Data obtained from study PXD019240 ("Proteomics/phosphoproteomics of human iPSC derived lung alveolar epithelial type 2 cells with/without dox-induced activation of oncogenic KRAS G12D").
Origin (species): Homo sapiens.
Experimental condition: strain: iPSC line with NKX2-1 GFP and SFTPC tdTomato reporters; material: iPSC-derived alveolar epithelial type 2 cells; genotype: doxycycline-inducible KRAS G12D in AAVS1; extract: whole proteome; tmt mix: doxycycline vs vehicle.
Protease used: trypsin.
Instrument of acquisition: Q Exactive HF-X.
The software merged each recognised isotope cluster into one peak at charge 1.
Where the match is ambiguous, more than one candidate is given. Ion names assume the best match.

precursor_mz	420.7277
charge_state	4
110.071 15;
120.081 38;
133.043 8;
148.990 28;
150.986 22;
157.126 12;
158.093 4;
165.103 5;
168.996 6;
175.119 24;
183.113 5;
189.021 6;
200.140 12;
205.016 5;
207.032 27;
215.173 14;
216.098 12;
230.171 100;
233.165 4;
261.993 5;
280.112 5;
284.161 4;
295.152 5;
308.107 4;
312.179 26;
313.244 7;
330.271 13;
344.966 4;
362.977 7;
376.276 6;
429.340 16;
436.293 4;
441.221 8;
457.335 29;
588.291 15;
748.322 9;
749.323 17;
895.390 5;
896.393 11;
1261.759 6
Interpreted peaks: 175.119 y1; 312.179 y2; 441.221 y3; 588.291 y4; 748.322 y5; 895.390 y6; 457.335 b2; 158.093 y1-NH3; 295.152 y2-NH3; 330.271 a1; 429.340 a2; 110.071 imm(H); 120.081 imm(F); 133.043 imm(C(cam)); 230.171 whole tag
First choice: K[TMT6plex]VTNLFC[Carbamidomethyl]FEHR - leaning; else [TMT6plex]-KVTNLFC[Carbamidomethyl]FEHR - doubtful
The fragments leave the site open.
Taxon: Homo sapiens